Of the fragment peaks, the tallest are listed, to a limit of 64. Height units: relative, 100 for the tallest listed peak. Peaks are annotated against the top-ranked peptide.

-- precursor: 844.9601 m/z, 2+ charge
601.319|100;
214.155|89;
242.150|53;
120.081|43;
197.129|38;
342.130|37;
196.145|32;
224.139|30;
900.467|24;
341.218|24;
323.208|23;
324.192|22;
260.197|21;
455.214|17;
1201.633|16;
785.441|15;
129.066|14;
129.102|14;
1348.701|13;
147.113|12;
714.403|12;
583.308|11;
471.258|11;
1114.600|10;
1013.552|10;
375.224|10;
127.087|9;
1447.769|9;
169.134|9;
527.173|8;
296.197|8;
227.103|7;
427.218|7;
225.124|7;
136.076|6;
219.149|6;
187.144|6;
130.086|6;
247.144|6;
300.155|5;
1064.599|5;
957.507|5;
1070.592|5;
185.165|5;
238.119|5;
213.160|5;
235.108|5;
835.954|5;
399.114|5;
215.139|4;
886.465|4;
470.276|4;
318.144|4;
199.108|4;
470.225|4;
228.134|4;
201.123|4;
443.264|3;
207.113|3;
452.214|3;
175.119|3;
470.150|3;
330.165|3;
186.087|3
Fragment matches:
y5	601.32
a2	214.16
b2	242.15
Imm-F	120.08
internal-TI-H2O	197.13
internal-PED	342.13
b2-H2O	224.14
y8	900.47
b3	341.22
b3-H2O	323.21
b3-NH3	324.19
y2	260.20
internal-LPED	455.21
y11	1201.63
y7	785.44
y1-H2O	129.10
y12	1348.70
y1	147.11
y6	714.40
y5-H2O	583.31
b4-NH3	471.26
y10	1114.60
y9	1013.55
y3	375.22
y13	1447.77
internal-PE	227.10
b2-NH3	225.12
internal-VF-CO	219.15
internal-TI-CO	187.14
y1-NH3	130.09
internal-VF	247.14
internal-IDA	300.16
b9-H2O	957.51
b10-H2O	1070.59
internal-IV-CO	185.17
internal-IV	213.16
internal-FS	235.11
p-H2O++	835.95
internal-TI	215.14
b8-H2O	886.47
b4-H2O	470.28
internal-PE-CO	199.11
internal-FS-CO	207.11
internal-TID	330.17
Best hit: QIVFSTIDALPEDLK
Chance of being right: 99%
Monoisotopic mass: 1687.9033 Da | Explained intensity: 84% | Protein match: RNA polymerase sigma factor (rpoE, B6EKN5) | Taxon: Aliivibrio salmonicida | Neutral mass: 1687.906 Da

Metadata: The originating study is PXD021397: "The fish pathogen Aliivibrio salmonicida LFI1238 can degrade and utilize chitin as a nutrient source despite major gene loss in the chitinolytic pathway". The sample comes from Aliivibrio salmonicida LFI1238. Recorded for this sample: strain: LFI1238; medium: minimal medium with 1% beta-chitin as sole carbon source; time: mid-exponential phase. Protease: trypsin. Fragmentation: HCD; instrument: Q Exactive.